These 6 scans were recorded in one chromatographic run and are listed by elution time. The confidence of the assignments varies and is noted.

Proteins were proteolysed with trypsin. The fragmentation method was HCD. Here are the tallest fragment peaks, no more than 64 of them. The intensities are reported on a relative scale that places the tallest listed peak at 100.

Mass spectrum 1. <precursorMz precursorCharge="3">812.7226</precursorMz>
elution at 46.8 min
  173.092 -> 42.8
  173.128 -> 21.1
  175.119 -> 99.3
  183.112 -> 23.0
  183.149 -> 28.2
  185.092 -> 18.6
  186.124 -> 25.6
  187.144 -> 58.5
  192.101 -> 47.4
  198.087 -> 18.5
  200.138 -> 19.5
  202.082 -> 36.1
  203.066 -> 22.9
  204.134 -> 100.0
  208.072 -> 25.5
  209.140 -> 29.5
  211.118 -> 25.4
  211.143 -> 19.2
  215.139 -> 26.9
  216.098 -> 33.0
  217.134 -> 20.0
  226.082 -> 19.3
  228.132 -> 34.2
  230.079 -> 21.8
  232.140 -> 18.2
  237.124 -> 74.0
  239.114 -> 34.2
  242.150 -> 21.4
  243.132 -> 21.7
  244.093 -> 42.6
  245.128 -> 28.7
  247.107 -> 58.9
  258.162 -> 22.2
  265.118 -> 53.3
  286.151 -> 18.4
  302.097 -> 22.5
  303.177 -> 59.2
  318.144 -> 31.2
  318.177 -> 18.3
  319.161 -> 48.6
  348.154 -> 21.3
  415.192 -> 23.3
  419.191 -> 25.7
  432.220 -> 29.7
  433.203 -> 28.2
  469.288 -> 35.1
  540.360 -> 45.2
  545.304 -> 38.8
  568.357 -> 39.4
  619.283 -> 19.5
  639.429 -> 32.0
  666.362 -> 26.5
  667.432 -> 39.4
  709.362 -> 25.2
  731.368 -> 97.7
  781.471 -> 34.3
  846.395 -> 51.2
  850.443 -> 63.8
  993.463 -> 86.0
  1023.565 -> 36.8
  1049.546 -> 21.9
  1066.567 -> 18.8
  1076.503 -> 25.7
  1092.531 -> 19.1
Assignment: ATYTLNSDGTVHVLNETWNDGK via the M+1 peak
Probability correct: 90%
Fragment ions:
- 204.134: y2
- 993.463: b18-NH3++
- 319.161: y3
- 173.092: b2
- 318.144: b3-H2O
- 433.203: y4
- 419.191: b4-H2O
- 1076.503: y9
- 186.124: y2-H2O
- 415.192: y4-H2O
- 619.283: y5

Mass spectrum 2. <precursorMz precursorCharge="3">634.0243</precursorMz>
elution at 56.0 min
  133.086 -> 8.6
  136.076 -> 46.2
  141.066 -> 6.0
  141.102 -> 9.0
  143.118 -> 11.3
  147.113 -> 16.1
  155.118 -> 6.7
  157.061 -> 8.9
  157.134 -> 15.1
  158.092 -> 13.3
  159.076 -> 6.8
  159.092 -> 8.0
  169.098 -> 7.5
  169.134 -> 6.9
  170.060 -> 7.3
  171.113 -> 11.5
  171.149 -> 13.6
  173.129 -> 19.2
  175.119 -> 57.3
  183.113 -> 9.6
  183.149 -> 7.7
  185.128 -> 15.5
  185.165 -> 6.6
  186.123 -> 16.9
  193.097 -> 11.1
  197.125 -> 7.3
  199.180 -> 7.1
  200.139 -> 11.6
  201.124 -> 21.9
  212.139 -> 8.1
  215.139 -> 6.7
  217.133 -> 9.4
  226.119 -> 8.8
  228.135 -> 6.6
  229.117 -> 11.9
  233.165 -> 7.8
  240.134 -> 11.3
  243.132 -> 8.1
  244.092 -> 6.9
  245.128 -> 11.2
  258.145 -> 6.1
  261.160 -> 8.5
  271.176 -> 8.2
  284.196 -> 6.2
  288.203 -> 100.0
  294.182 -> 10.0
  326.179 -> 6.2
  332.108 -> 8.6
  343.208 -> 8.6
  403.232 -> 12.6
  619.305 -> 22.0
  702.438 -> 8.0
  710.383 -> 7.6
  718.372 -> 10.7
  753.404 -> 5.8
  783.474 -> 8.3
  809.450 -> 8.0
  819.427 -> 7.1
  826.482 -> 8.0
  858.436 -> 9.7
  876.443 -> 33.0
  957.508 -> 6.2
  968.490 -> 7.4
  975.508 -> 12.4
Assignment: GKEGK[Carbamyl]LAVVVGTVTDDIR
Probability correct: 40%
Lower-ranked matches: GKEGK[Carbamyl]IAVVVGTVTDDIR, probability 40%
The sequence fits with Ile and with Leu.
Fragment ions, taking the likeliest candidate:
- 288.203: y2
- 175.119: y1
- 876.443: y8
- 619.305: y5
- 201.124: internal-TV
- 173.129: internal-TV-CO
- 186.123: b2
- 185.128: internal-LA
- 157.134: internal-LA-CO
- 158.092: y1-NH3
- 403.232: y3
- 975.508: y9
- 229.117: internal-DI
- 171.113: internal-AV
- 240.134: internal-KE-H2O
- 143.118: internal-AV-CO
- 718.372: y6
- 858.436: y8-H2O
- 183.113: internal-TV-H2O
- 332.108: internal-TDD
- 271.176: y2-NH3
- 809.450: b8-NH3
- 826.482: b8
- 710.383: b7-NH3
- 169.098: b2-NH3
- 819.427: y7
- 159.076: internal-GT
- 957.508: y9-H2O
- 284.196: internal-LAV
- 258.145: internal-KE
- 141.066: internal-GT-H2O

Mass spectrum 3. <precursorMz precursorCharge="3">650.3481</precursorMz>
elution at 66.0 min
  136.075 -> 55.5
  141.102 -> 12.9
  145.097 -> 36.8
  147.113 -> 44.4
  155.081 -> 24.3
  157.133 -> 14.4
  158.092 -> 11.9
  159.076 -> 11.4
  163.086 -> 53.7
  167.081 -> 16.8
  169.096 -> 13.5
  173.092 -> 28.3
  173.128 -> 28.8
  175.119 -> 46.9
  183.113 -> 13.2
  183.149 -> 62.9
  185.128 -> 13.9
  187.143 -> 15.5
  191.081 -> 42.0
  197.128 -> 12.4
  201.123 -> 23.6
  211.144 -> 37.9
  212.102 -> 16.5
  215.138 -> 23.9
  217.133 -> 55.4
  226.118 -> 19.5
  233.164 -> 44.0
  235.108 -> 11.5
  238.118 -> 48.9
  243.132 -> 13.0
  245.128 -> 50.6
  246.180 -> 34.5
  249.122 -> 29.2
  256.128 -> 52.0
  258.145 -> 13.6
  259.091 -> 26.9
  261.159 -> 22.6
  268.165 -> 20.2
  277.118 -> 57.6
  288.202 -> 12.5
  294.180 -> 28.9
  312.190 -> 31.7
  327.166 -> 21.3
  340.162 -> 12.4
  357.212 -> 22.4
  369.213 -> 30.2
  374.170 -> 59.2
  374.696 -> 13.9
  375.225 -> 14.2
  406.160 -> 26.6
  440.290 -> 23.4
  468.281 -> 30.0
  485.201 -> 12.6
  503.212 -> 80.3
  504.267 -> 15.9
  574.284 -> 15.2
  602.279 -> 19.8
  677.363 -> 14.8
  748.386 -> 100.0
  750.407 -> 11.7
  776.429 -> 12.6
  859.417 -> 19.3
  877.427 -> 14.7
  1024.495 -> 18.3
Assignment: ATTAPLTGVIFEPFEEVK
Probability correct: 90%
Fragment ions:
- 748.386: y6
- 503.212: internal-EPFE
- 374.170: internal-FEP
- 256.128: b3-H2O
- 147.113: y1
- 145.097: a2
- 246.180: y2
- 312.190: internal-PLT
- 369.213: internal-PLTG
- 468.281: internal-PLTGV
- 294.180: internal-PLT-H2O
- 173.092: b2
- 406.160: internal-FEE
- 155.081: b2-H2O
- 357.212: y3-H2O
- 327.166: b4-H2O
- 602.279: internal-PFEEV
- 859.417: y7-H2O
- 1024.495: y8
- 504.267: y4
- 877.427: y7
- 375.225: y3
- 374.696: y6++
- 258.145: internal-TGV

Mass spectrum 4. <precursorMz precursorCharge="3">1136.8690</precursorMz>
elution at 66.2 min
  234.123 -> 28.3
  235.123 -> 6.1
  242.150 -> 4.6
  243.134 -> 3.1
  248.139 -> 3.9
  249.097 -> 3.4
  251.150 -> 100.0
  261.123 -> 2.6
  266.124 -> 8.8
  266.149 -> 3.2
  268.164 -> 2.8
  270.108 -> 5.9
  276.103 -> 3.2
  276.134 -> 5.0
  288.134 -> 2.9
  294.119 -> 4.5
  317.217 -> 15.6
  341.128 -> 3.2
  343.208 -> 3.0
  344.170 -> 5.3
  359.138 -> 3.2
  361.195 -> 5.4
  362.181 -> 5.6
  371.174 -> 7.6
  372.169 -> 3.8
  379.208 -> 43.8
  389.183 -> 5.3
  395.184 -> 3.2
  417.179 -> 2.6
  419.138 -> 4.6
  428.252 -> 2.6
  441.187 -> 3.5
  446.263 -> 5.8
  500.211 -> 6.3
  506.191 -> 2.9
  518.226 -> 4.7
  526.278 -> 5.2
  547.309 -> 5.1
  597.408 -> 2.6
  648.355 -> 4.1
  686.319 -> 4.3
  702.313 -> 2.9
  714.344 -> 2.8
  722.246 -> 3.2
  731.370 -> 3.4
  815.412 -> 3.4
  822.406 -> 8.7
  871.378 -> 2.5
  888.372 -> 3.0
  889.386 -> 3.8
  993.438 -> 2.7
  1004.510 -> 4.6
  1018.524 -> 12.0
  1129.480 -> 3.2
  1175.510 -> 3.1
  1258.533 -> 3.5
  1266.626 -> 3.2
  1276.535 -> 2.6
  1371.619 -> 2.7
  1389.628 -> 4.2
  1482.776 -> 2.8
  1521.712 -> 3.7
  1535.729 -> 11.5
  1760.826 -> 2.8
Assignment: LHQFC[Carbamidomethyl]SDTWTILFSHPGDFTPVC[Propionamide]TTELGK
Probability correct: 90%
Fragment ions:
- 251.150: b2
- 379.208: b3
- 317.217: y3
- 1018.524: y9
- 1535.729: y14
- 266.124: internal-HQ
- 822.406: y7
- 371.174: internal-PVC[Propionamide]
- 270.108: internal-PGD
- 446.263: y4
- 362.181: b3-NH3
- 361.195: b3-H2O
- 389.183: internal-TWT
- 526.278: b4
- 547.309: y5
- 276.134: internal-QF
- 518.226: internal-PGDFT
- 686.319: b5
- 1389.628: b11
- 648.355: y6
- 248.139: internal-QF-CO
- 372.169: internal-FSH
- 1258.533: b10-H2O
- 276.103: internal-C[Propionamide]T
- 1266.626: y11
- 1175.510: b9
- 243.134: internal-EL
- 888.372: b7
- 702.313: internal-PVC[Propionamide]TTE
- 506.191: internal-C[Propionamide]TTE
- 288.134: internal-TW
- 1371.619: b11-H2O
- 417.179: internal-PGDF
- 1276.535: b10
- 428.252: y4-H2O

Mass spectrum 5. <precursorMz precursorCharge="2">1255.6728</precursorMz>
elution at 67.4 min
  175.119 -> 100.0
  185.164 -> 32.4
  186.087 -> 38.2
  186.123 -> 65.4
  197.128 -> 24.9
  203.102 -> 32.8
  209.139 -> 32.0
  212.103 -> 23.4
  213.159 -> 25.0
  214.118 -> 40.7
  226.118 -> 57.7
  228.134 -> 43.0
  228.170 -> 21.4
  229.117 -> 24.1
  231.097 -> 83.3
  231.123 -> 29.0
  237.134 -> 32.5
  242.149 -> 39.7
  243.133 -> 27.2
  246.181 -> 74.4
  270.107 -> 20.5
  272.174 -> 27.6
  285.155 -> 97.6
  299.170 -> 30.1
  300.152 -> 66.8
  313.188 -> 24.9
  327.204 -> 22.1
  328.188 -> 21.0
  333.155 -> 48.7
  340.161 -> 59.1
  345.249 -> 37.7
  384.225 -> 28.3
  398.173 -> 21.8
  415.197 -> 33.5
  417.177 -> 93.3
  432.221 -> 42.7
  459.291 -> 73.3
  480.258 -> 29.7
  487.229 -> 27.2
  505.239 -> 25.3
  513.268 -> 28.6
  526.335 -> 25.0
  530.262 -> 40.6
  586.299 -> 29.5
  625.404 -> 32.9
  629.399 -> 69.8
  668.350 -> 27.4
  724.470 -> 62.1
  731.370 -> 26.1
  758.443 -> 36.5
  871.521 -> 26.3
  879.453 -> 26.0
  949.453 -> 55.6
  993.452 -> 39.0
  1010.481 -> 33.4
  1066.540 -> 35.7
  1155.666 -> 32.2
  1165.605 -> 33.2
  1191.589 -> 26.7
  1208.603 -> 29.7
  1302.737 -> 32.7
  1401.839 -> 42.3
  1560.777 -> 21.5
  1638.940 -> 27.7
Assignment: TEWLDGK[Carbamyl]HVVFGQVIEGLNVVK
Probability correct: 50%
Fragment ions:
- 285.155: internal-GQV
- 417.177: b3
- 231.097: b2
- 246.181: y2
- 459.291: y4
- 629.399: y6
- 333.155: internal-FGQ
- 432.221: internal-VFGQ
- 530.262: b4
- 993.452: b8-NH3
- 345.249: y3
- 758.443: y7
- 415.197: internal-WLD
- 1010.481: b8
- 203.102: a2
- 1302.737: y12
- 1155.666: y11
- 1208.603: b10
- 384.225: internal-GLNV
- 1191.589: b10-NH3
- 871.521: y8
- 313.188: internal-NVV
- 327.204: internal-LNV
- 228.170: y2-H2O

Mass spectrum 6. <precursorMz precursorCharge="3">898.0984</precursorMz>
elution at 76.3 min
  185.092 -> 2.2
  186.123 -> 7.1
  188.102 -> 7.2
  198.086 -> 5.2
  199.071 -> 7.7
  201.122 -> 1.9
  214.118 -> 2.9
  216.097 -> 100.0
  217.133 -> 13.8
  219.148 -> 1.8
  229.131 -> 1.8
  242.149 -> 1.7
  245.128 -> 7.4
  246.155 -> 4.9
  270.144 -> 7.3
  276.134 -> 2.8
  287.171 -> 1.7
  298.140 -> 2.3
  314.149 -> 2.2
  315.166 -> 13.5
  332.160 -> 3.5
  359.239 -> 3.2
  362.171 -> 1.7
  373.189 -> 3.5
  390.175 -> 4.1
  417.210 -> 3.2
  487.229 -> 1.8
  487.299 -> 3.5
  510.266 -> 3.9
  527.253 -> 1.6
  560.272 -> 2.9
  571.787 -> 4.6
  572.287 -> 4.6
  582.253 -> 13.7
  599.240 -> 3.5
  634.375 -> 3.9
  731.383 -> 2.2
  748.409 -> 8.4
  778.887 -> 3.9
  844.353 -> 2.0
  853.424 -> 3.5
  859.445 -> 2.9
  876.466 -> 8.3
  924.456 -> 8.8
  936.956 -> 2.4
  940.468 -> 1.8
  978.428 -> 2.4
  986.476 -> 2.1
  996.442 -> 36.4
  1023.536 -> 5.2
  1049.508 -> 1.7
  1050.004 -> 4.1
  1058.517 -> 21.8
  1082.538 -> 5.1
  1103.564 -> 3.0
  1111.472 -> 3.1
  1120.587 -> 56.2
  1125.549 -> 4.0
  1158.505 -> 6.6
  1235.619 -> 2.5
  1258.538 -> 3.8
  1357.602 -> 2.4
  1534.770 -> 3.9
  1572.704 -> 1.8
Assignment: TNVFDPFSLDLWDPFQNFQLAR with a sodium ion in place of a proton (+21.982 Da) (unlocalised)
Probability correct: 90%
Fragment ions:
- 216.097: b2
- 1120.587: y9
- 1058.517: y17++
- 217.133: internal-PF-CO
- 582.253: internal-PFSLD[Cation:Na]
- 315.166: b3
- 748.409: y6
- 876.466: y7
- 199.071: b2-NH3
- 245.128: internal-PF
- 188.102: a2
- 186.123: internal-NV-CO
- 1158.505: b10
- 198.086: b2-H2O
- 1023.536: y8
- 246.155: y2
- 390.175: internal-FQN
- 1050.004: y17-NH3++
- 1534.770: y12
- 332.160: internal-PFS
- 487.299: y4
- 373.189: internal-PFQ
- 359.239: y3
- 1103.564: y9-NH3
- 214.118: internal-NV
- 859.445: y7-NH3
- 276.134: internal-FQ
- 1235.619: y10
- 298.140: b3-NH3
- 314.149: internal-PFS-H2O
- 731.383: y6-NH3
- 201.122: internal-SL
- 1572.704: b13
- 487.229: internal-PFQN
- 229.131: y2-NH3
- 1049.508: y17-H2O++
- 242.149: internal-QL
- 287.171: a3
- 362.171: internal-VFD